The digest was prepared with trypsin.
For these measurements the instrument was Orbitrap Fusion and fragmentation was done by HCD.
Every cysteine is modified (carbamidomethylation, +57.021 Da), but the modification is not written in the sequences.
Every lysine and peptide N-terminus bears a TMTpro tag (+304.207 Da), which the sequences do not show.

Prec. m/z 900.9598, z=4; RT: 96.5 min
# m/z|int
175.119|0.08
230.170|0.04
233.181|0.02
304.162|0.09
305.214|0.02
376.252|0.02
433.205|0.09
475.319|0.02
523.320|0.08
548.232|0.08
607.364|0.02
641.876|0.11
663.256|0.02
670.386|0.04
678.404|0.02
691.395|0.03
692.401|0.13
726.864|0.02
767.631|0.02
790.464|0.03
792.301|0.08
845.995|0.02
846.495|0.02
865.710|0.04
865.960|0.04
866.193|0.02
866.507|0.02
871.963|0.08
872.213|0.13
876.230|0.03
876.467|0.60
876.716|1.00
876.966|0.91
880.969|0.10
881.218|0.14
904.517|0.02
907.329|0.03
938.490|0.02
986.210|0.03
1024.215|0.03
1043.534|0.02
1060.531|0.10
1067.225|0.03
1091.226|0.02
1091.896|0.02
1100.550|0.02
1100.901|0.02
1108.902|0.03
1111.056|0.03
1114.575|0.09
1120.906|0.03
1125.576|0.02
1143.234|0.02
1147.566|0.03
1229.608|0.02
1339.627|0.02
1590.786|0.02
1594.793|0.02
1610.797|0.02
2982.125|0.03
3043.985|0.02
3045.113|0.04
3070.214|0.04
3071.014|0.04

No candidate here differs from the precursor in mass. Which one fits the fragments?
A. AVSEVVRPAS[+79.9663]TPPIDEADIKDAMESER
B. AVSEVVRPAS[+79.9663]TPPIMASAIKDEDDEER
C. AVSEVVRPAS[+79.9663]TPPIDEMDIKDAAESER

B
Matching b and y ions: 10 for A, 18 for B and 10 for C.

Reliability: very likely
Annotated peaks:
175.119  y1
304.162  y2
433.205  y3
548.232  y4
663.256  y5
792.301  y6
907.329  y7
1339.627  y8
726.864  y9++
1610.797  y11
1060.531  y16++
1111.056  y17++
376.252  b1
475.319  b2
691.395  b4
790.464  b5
523.320  b7++
607.364  b9++
1229.608  y20-H3PO4++
641.876  b10-H3PO4++
692.401  b11-H3PO4++
845.995  b14-H3PO4++
876.467  p-H3PO4++++
305.214  intact tag
846.495  b14-H3PO4++ iso1
876.716  p-H3PO4++++ iso1
876.966  p-H3PO4++++ iso2